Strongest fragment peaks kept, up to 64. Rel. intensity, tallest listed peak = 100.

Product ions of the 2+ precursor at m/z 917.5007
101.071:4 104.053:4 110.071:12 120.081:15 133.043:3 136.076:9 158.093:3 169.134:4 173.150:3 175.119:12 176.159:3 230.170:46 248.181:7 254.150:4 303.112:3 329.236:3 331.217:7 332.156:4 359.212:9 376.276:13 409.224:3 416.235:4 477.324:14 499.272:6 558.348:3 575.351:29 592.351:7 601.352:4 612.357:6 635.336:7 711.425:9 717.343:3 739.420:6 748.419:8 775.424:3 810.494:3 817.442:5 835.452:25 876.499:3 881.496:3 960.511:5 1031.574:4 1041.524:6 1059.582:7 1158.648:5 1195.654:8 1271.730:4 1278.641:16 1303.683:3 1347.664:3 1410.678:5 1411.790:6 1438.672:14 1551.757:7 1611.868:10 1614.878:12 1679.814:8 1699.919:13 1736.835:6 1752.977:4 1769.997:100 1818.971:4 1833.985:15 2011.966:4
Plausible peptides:
1. [TMT6plex]-EGM[Oxidation]LVVNGVDLLSSR | 99%
Modified residues: a TMT 6/10/11-plex tag on the N-terminus and oxidation on M3
Molecular formula: C75[13C]4H137N20[15N]O26S
Share of listed intensity explained: 33%
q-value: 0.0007
Source protein: Protein-glutamine gamma-glutamyltransferase K (TGM1, P22735)
Location: 107-121
Organism: Homo sapiens
Observed mass: 1832.987 Da
Marked peaks: whole tag (230.170), y_5+ (575.351), p+ (1833.985), y_1+ (175.119), b_5-CH4SO+ (711.425), b_1+ (359.212), b_10-CH4SO+ (1195.654), y_10+ (1059.582), a_1+ (331.217), b_4-CH4SO+ (612.357), y_14-CH4SO+ (1411.790), b_3-CH4SO+ (499.272), y_9+ (960.511), y_11+ (1158.648), y_3-NH3+ (332.156), y_12+ (1271.730), b_2+ (416.235), imm(M) (104.053), y_1-NH3+ (158.093), b_6-CH4SO+ (810.494), b_5+ (775.424)

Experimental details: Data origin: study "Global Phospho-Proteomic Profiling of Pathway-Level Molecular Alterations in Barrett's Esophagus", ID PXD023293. Taxon: Homo sapiens. The sample: material: esophageal biopsy; multiplexed: Barrett's esophagus, paired adjacent normal and non-Barrett's control biopsies. Proteins were cut into peptides with trypsin. Source instrument: Q Exactive HF-X. Fragment m/z values are singly charged equivalents where a charge could be assigned, and as recorded otherwise.